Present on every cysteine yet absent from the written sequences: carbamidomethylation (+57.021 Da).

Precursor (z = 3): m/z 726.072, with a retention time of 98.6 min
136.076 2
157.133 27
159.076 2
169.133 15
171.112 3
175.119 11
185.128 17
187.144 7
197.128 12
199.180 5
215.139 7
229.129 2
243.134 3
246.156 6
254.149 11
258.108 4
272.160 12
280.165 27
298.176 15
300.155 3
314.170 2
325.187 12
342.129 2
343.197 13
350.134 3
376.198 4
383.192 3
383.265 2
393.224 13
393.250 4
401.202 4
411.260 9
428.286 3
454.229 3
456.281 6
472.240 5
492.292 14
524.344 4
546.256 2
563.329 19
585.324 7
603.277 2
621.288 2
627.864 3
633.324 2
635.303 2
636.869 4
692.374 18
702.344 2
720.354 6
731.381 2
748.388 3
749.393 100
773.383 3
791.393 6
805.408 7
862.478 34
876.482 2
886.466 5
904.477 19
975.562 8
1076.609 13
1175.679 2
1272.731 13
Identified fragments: y_1+ 175.119, y_2+ 246.156, y_3+ 393.224, y_4+ 492.292, y_5+ 563.329, y_6+ 692.374, y_7+ 749.393, y_8+ 862.478, y_9+ 975.562, y_10+ 1076.609, y_11+ 1175.679, y_12+ 1272.731, y_12++ 636.869, b_2+ 185.128, b_3+ 272.160, b_4+ 343.197, b_5+ 456.281, b_6+ 585.324, b_7+ 748.388, b_8+ 805.408, b_9+ 904.477, y_2-NH3+ 229.129, y_3-NH3+ 376.198, y_7-H2O+ 731.381, y_12-H2O++ 627.864, b_3-H2O+ 254.149, b_4-H2O+ 325.187, b_9-H2O+ 886.466, a_2+ 157.133, a_5+ 428.286, a_9+ 876.482, int. SA 159.076, int. VP-CO 169.133, int. IG 171.112, int. TL-CO 187.144, int. VP 197.128, int. TL 215.139, int. LE 243.134, int. GEA 258.108, int. PVT-H2O 280.165, int. PVT 298.176, int. IGE 300.155, int. ALE 314.170, int. EYG 350.134, int. SALE 401.202, int. PVTL 411.260, int. PVTLI 524.344, Imm-Y 136.076
Best hit: AISALEYGVPVTLIGEAVFAR [secure, 99%]
Elemental formula: C101H162N24O29
Share of listed intensity explained: 91%
Protein's organism: Homo sapiens
Measured neutral mass: 2175.194 Da
Order not shown by the fragments: A1-I2

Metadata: The sample is from Homo sapiens. Recorded for this sample: material: saliva; clinical group: healthy; fraction: 2. Acquired with HCD fragmentation.